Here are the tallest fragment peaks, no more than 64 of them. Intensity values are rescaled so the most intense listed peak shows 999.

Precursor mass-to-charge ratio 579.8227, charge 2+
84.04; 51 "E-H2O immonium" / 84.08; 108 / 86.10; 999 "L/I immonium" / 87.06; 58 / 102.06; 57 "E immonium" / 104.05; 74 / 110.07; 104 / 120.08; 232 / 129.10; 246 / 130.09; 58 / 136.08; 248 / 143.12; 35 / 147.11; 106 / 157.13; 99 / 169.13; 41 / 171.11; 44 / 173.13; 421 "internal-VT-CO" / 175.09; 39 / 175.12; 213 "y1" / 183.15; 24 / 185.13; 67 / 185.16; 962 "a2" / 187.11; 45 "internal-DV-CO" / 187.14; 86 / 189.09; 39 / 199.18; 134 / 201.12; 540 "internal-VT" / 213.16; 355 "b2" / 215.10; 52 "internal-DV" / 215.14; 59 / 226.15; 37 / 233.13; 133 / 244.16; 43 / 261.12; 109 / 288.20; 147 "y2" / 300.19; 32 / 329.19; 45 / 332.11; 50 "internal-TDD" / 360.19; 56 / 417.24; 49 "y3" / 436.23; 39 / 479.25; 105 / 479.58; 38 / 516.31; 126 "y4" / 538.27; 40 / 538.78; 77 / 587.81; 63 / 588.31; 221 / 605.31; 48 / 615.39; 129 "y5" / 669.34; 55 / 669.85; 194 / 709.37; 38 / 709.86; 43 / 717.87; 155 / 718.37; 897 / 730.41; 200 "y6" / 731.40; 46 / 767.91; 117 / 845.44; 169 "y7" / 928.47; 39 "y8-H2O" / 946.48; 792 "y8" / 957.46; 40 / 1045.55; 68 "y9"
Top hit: LVTDDVVEIR
Estimated confidence: 99%
Alternatives: -
Mods: none
Chemical formula: C50H87N13O18
Monoisotopic mass: 1157.6292 Da
Precursor mass error: +1.4 ppm
Explained intensity: 54%
Bond coverage: 9 of 9
Precursor neutral mass: 1157.631 Da
Order not fixed by the main ion series: none

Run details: Digestion: trypsin.